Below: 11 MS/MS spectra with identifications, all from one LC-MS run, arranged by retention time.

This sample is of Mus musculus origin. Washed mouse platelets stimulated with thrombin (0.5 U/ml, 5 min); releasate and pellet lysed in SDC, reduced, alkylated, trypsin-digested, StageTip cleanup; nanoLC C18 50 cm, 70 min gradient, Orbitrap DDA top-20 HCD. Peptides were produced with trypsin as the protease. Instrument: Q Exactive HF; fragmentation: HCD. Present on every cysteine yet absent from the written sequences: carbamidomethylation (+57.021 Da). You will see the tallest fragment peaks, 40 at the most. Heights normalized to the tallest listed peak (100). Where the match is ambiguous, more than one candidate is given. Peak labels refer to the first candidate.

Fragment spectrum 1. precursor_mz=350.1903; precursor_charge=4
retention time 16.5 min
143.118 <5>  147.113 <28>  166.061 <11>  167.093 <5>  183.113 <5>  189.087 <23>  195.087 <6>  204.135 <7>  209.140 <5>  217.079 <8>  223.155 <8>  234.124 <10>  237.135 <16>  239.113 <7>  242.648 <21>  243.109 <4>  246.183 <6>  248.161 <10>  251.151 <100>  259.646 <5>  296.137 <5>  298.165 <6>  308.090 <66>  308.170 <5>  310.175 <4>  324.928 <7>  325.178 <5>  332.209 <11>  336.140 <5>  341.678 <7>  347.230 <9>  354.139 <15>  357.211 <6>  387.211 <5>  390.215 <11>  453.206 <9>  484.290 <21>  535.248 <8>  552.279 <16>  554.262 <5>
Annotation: [(147.113, "y(1)"), (239.113, "b(2)"), (246.183, "y(2)"), (296.137, "b(3)"), (324.928, "y(11)^4"), (325.178, "y(11)^4 M+1"), (357.211, "y(3)-NH3"), (387.211, "b(7)^2")]
Proposed peptides:
#1 THGLHLNNHQVK (90%)

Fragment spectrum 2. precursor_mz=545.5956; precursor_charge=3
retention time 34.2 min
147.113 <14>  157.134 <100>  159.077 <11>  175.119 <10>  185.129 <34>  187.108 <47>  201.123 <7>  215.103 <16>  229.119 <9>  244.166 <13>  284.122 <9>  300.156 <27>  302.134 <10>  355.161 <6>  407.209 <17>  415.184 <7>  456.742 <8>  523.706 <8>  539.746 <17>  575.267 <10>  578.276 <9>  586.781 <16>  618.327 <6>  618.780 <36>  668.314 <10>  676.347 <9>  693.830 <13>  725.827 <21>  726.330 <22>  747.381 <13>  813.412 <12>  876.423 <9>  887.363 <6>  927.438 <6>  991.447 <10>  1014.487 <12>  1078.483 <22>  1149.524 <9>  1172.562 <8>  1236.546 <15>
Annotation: [(147.113, "y(1)"), (157.134, "a(2)"), (159.077, "internal SA"), (185.129, "b(2)"), (187.108, "internal VS"), (201.123, "internal LD-CO"), (215.103, "internal DV"), (229.119, "internal LD"), (244.166, "y(2)"), (284.122, "internal DVS-H2O"), (300.156, "b(3)"), (302.134, "internal DVS"), (539.746, "y(9)^2"), (575.267, "y(10)^2"), (586.781, "y(11)-CH4SO^2"), (618.780, "y(11)^2"), (668.314, "y(12)^2"), (693.830, "y(13)-CH4SO^2"), (725.827, "y(13)^2"), (726.330, "y(13)^2 M+1"), (747.381, "y(6)"), (876.423, "y(7)"), (991.447, "y(8)"), (1014.487, "y(9)-CH4SO"), (1078.483, "y(9)"), (1149.524, "y(10)"), (1172.562, "y(11)-CH4SO"), (1236.546, "y(11)")]
Proposed peptides:
#1 ALDVSASDEEM[Oxidation]ARPK (99%)

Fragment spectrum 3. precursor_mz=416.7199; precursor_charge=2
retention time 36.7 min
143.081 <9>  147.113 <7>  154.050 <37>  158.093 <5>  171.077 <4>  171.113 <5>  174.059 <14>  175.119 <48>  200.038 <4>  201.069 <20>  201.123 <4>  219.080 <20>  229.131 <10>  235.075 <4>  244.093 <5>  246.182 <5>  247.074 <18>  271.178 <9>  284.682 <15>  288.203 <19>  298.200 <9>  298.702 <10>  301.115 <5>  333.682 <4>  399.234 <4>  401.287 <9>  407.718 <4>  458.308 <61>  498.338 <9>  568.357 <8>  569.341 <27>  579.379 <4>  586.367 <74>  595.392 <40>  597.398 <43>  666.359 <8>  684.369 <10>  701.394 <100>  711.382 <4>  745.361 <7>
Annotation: [(158.093, "y(1)-NH3"), (171.113, "internal GI"), (175.119, "y(1)"), (219.080, "a(2)"), (244.093, "internal DQ"), (247.074, "b(2)"), (271.178, "y(2)-NH3"), (288.203, "y(2)"), (301.115, "internal DQG"), (401.287, "y(3)"), (407.718, "precursor-H2O^2"), (458.308, "y(4)"), (569.341, "y(5)-NH3"), (586.367, "y(5)"), (684.369, "y(6)-NH3"), (701.394, "y(6)")]
Proposed peptides:
#1 MDQGILR (99%)

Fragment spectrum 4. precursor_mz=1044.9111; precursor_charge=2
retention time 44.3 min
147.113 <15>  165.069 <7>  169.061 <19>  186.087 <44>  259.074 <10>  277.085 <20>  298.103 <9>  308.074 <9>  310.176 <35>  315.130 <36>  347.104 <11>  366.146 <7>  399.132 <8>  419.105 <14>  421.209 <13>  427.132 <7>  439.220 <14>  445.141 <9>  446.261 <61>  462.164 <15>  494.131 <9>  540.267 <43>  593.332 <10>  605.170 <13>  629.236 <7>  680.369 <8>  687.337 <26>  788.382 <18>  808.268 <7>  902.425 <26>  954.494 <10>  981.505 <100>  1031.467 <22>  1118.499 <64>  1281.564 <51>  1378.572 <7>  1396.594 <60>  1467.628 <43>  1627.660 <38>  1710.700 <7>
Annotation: [(147.113, "y(1)"), (169.061, "b(2)-NH3"), (186.087, "b(2)"), (259.074, "internal EM[Oxidation]-H2O"), (277.085, "internal EM[Oxidation]"), (298.103, "b(3)-NH3"), (308.074, "internal M[Oxidation]C"), (310.176, "y(2)"), (315.130, "b(3)"), (347.104, "internal CAD"), (421.209, "y(3)-H2O"), (439.220, "y(3)"), (445.141, "b(4)-NH3"), (462.164, "b(4)"), (540.267, "y(4)"), (605.170, "b(5)-NH3"), (629.236, "b(6)-CH4SO"), (687.337, "y(5)"), (788.382, "y(6)"), (902.425, "y(7)"), (1031.467, "y(8)"), (1118.499, "y(9)"), (1281.564, "y(10)"), (1378.572, "y(11)-H2O"), (1396.594, "y(11)"), (1467.628, "y(12)"), (1627.660, "y(13)"), (1710.700, "y(14)-CH4SO")]
Proposed peptides:
#1 GQEM[Oxidation]CADYSENTFTEYK (99%)

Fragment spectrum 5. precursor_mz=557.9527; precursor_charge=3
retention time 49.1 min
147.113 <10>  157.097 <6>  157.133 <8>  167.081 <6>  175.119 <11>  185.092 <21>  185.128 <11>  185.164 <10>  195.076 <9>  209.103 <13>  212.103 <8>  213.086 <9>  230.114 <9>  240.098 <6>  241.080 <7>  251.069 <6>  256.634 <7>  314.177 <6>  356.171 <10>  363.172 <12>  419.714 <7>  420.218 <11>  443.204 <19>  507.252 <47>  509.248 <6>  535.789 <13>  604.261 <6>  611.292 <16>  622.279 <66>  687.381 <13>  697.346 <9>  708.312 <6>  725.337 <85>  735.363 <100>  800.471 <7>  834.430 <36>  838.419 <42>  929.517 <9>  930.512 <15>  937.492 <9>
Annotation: [(157.097, "internal SP-CO"), (167.081, "internal SP-H2O"), (175.119, "y(1)"), (185.092, "internal SP"), (209.103, "b(2)"), (356.171, "b(3)"), (363.172, "b(7)^2"), (419.714, "b(8)^2"), (420.218, "y(4)"), (443.204, "b(4)"), (507.252, "y(5)"), (611.292, "b(6)"), (622.279, "y(6)"), (697.346, "b(14)-NH3^2"), (708.312, "b(7)-NH3"), (725.337, "b(7)"), (735.363, "y(7)"), (834.430, "y(8)"), (838.419, "b(8)"), (937.492, "b(9)")]
Proposed peptides:
#1 AHFSPANIVIDSSASR (99%)

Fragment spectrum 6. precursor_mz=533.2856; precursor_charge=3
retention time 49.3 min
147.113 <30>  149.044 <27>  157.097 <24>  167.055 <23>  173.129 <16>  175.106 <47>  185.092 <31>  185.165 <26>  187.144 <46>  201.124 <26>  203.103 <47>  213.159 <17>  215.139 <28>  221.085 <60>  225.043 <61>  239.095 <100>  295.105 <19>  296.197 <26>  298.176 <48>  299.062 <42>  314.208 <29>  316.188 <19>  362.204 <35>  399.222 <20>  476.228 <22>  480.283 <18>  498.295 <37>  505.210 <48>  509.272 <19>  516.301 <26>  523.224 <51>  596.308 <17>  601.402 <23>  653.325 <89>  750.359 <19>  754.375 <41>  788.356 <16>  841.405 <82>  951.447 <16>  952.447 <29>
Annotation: [(147.113, "y(1)"), (173.129, "internal VT-CO"), (175.106, "a(2)"), (185.092, "b(2)-H2O"), (185.165, "internal LV-CO"), (187.144, "internal TL-CO"), (201.124, "internal VT"), (203.103, "b(2)"), (213.159, "internal LV"), (215.139, "internal TL"), (296.197, "internal TLV-H2O"), (298.176, "b(3)-H2O"), (314.208, "internal TLV"), (316.188, "b(3)"), (362.204, "y(3)"), (476.228, "y(9)-H2O^2"), (498.295, "b(5)-H2O"), (509.272, "y(4)"), (516.301, "b(5)"), (596.308, "y(5)"), (653.325, "y(6)"), (754.375, "y(7)"), (841.405, "y(8)"), (951.447, "y(9)-H2O"), (952.447, "y(9)-NH3")]
Proposed peptides:
#1 TTLVTIQSTGSFSQK (99%)

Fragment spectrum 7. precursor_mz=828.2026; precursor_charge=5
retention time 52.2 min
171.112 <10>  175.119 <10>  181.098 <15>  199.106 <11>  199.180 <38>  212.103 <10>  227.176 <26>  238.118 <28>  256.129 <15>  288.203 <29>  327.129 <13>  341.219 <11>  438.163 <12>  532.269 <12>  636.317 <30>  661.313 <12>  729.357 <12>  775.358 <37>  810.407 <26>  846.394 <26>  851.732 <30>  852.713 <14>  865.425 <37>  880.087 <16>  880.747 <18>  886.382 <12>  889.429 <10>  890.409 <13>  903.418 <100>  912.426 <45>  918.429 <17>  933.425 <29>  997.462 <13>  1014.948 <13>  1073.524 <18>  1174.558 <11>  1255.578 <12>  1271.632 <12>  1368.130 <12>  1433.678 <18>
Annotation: [(171.112, "internal AV"), (175.119, "y(1)"), (181.098, "internal PT-H2O"), (199.106, "internal PT"), (199.180, "a(2)"), (227.176, "b(2)"), (238.118, "internal PTG-H2O"), (256.129, "internal PTG"), (288.203, "y(2)"), (532.269, "y(4)"), (636.317, "y(12)^2"), (661.313, "y(5)"), (775.358, "y(6)"), (846.394, "y(7)"), (851.732, "b(24)^3"), (886.382, "y(8)-NH3"), (889.429, "b(25)^3"), (903.418, "y(8)"), (918.429, "b(26)^3"), (1073.524, "y(10)"), (1174.558, "y(11)"), (1271.632, "y(12)"), (1368.130, "b(26)-H2O^2"), (1433.678, "b(27)^2")]
Proposed peptides:
#1 IIACASYKPSKEESTSGSSHAVM[Oxidation]DISLPTGIGANEEDLR (90%)

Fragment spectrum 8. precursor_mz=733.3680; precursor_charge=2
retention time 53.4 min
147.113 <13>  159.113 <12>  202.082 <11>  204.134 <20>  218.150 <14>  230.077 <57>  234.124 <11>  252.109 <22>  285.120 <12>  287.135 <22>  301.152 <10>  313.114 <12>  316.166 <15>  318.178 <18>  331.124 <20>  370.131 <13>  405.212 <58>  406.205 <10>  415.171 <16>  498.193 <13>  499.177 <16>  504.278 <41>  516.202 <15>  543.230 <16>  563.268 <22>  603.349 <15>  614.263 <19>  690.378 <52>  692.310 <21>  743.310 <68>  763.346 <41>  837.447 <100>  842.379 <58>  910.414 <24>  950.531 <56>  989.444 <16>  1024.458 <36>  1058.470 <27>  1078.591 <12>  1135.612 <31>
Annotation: [(147.113, "y(1)"), (202.082, "a(2)"), (204.134, "y(2)"), (230.077, "b(2)"), (287.135, "internal TGQ"), (301.152, "y(3)-NH3"), (313.114, "b(3)-H2O"), (318.178, "y(3)"), (331.124, "b(3)"), (405.212, "y(4)"), (498.193, "b(5)-H2O"), (499.177, "b(5)-NH3"), (504.278, "y(5)"), (516.202, "b(5)"), (603.349, "y(6)"), (690.378, "y(7)"), (837.447, "y(8)"), (950.531, "y(9)"), (1078.591, "y(10)"), (1135.612, "y(11)")]
Proposed peptides:
#1 DNTGQIFSVVSNGK (99%)
Apparently also in the isolation window: NHYQAEVFSVNFAESEEAK/3 at m/z 733.67, with y(2) 218.150, b(2) 252.109, b(3) 415.171, b(4) 543.230, y(5) 563.268, y(6) 692.310, b(6) 743.310, y(7) 763.346, b(7) 842.379, y(8) 910.414, b(8) 989.444, y(9) 1024.458

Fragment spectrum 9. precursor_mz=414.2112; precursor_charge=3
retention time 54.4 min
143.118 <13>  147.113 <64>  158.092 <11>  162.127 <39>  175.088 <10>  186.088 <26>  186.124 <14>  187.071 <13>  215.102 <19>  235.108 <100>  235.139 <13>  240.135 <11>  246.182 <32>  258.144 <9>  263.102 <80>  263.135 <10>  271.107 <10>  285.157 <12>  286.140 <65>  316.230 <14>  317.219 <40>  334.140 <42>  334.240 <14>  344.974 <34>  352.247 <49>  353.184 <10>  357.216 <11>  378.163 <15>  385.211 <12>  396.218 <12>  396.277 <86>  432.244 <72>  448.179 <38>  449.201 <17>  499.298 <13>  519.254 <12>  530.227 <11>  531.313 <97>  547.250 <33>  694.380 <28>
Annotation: [(147.113, "y(1)"), (158.092, "internal AN-CO"), (186.088, "internal AN"), (187.071, "internal DA"), (215.102, "internal VD"), (235.108, "a(2)"), (246.182, "y(2)"), (263.102, "b(2)"), (285.157, "internal ANV"), (286.140, "internal VDA"), (317.219, "y(3)"), (334.140, "b(3)"), (378.163, "internal YVD"), (432.244, "y(4)"), (448.179, "b(4)"), (449.201, "internal YVDA"), (519.254, "a(5)"), (530.227, "b(5)-NH3"), (531.313, "y(5)"), (547.250, "b(5)"), (694.380, "y(6)")]
Proposed peptides:
#1 DFANVYVDAVK (99%)

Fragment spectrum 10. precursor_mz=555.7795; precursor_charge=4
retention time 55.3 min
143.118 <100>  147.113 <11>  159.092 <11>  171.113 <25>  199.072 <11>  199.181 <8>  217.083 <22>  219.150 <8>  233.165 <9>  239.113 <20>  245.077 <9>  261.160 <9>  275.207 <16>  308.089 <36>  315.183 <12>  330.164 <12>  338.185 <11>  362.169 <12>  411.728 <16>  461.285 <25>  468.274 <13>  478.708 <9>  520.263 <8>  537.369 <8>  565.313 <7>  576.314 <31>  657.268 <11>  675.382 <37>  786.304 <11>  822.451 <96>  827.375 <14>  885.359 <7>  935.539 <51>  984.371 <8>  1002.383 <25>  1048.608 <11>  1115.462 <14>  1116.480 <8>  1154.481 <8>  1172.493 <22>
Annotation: [(143.118, "a(2)"), (147.113, "y(1)"), (159.092, "imm(W)"), (171.113, "b(2)"), (199.072, "internal ES-H2O"), (217.083, "internal ES"), (233.165, "internal IF-CO"), (239.113, "internal TH"), (245.077, "internal DE"), (261.160, "internal IF"), (275.207, "y(2)"), (315.183, "internal WK"), (330.164, "internal SEI"), (362.169, "internal FVD"), (411.728, "y(6)^2"), (461.285, "y(3)"), (468.274, "y(7)^2"), (478.708, "b(9)^2"), (565.313, "b(6)"), (576.314, "y(4)"), (675.382, "y(5)"), (822.451, "y(6)"), (827.375, "b(8)"), (935.539, "y(7)"), (1048.608, "y(8)"), (1154.481, "b(11)-H2O"), (1172.493, "b(11)")]
Proposed peptides:
#1 AVTHVGM[Oxidation]DESEIIFVDWKK (99%)

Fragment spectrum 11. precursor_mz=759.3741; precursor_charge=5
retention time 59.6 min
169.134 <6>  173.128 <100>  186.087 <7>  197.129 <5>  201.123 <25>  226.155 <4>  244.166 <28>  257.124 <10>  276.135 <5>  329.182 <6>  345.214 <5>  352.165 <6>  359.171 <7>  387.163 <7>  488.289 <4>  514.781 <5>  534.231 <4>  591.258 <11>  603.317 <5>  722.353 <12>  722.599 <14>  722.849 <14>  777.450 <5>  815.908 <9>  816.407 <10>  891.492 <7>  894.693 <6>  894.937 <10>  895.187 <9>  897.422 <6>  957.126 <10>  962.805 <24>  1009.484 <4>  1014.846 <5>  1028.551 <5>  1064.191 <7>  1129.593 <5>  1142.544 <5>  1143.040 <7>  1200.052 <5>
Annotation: [(169.134, "internal VP-CO"), (173.128, "a(2)"), (186.087, "internal QG"), (197.129, "internal VP"), (201.123, "b(2)"), (226.155, "y(2)-H2O"), (244.166, "y(2)"), (257.124, "internal QGA"), (276.135, "internal GAF"), (329.182, "b(3)"), (345.214, "y(3)"), (352.165, "internal FFG"), (488.289, "internal PVYK"), (514.781, "y(9)^2"), (603.317, "internal PVYKD"), (777.450, "y(7)"), (815.908, "y(15)^2"), (816.407, "y(15)^2 M+1"), (891.492, "y(8)"), (897.422, "y(23)^3"), (962.805, "y(25)^3"), (1009.484, "y(18)^2"), (1028.551, "y(9)"), (1129.593, "y(10)"), (1142.544, "y(20)^2"), (1143.040, "y(20)^2 M+1"), (1200.052, "y(21)^2")]
Proposed peptides:
#1 TVQGAFFGVPVYKDHENCISGEDITHNGIVYTPK (90%)